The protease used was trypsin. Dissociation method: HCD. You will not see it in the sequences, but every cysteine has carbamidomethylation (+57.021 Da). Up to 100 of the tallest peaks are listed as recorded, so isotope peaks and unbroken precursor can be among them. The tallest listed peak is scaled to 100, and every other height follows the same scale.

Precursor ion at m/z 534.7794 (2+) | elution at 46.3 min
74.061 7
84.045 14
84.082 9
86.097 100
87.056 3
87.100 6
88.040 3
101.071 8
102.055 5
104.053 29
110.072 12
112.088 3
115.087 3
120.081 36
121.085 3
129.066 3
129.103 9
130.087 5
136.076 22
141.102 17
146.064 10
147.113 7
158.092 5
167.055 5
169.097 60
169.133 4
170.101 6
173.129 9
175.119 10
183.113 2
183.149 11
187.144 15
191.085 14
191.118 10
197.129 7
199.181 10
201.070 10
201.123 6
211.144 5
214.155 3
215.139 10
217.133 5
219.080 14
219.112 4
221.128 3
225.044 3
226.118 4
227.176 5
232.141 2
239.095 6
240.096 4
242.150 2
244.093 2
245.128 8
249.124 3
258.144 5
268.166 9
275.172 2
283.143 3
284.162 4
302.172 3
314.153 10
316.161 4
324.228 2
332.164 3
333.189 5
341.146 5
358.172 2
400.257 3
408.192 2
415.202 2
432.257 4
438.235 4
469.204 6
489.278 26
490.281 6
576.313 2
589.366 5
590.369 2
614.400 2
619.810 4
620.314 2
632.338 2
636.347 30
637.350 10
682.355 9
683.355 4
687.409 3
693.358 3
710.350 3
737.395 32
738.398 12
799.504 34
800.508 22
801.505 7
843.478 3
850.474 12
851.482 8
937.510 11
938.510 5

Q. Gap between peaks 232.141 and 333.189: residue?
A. Gap 101.048: threonine (T), residue mass 101.048.

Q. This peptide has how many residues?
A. Residues: 10.

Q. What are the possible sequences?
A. MSLTFGVTGR
Est. probability: 99%

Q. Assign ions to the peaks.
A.
- Imm-T, 74.06
- Imm-L/I, 86.10
- Imm-L/I isotope, 87.10
- Imm-M, 104.05
- Imm-R-NH3, 112.09
- Imm-F, 120.08
- Imm-F isotope, 121.09
- y1-NH3, 158.09
- internal SL-CO, 173.13
- y1, 175.12
- internal SL-H2O, 183.11
- internal LT-CO, 187.14
- a2, 191.09
- internal LT-H2O, 197.13
- b2-H2O, 201.07
- internal SL, 201.12
- internal LT, 215.14
- b2, 219.08
- internal TF-CO, 221.13
- y2, 232.14
- internal TF, 249.12
- internal GVT, 258.14
- internal SLT-H2O, 284.16
- internal SLT, 302.17
- b3-H2O, 314.15
- y3-NH3, 316.16
- b3, 332.16
- y3, 333.19
- b4-H2O, 415.20
- y4, 432.26
- y5, 489.28
- y5 isotope, 490.28
- y6, 636.35
- y6 isotope, 637.35
- y7, 737.40
- y7 isotope, 738.40
- y8, 850.47
- y8 isotope, 851.48
- y9, 937.51
- y9 isotope, 938.51

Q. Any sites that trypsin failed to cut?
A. Zero missed sites.

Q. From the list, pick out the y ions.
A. y1, y2, y3, y4, y5, y6, y7, y8 and y9.

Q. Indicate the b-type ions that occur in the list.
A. b2 and b3.